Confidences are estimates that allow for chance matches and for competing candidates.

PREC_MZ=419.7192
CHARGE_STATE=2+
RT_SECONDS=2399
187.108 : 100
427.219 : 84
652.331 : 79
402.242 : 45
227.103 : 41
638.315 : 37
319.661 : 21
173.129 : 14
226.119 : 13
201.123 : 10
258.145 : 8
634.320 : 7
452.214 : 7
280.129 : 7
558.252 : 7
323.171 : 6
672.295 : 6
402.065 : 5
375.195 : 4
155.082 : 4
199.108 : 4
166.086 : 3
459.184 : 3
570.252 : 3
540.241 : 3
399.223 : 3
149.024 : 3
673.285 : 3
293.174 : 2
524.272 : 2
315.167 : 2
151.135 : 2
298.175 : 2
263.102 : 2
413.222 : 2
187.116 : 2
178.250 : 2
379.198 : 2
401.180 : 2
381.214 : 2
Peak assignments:
int. PG	155.08
a(2)	173.13
y(2)	187.11
int. PE-CO	199.11
b(2)	201.12
int. PGA	226.12
int. PE	227.10
y(3)	258.15
b(3)	298.18
y(4)	315.17
int. PGAP	323.17
a(4)	399.22
b(4)	427.22
int. PEPGA	452.21
b(5)	524.27
b(7)-H2O	634.32
y(7)	638.32
b(7)	652.33
Leading candidate: SLPEPGAPA 0.99
Modified residues: none
Chemical formula: C37H59N9O13
Error: +0.7 ppm
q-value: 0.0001
Protein: PML-RARA-regulated adapter molecule 1 (PRAM1, Q96QH2)
Location: 156-164
Taxon: Homo sapiens
Precursor neutral mass: 837.424 Da
Residues whose order the peaks leave open: S1-L2, P8-A9
Likely interfering peptide: NTDGAVNF/2 at m/z 419.19, with y(1) 166.09, y(2) 280.13, y(3) 379.20, b(5) 459.18, b(6) 558.25, b(7) 672.30

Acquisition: The biological material was derived from Homo sapiens. The sample: material: CD34-enriched hematopoietic progenitor cells from mobilized blood; clinical group: benign (no hematological malignancy); extract: HLA class I peptides (W6/32 immunoaffinity); method: nano-LC-MS/MS, Orbitrap Fusion Lumos, CID, positive. Enzyme field: none; sample not digested. The fragmentation method was CID.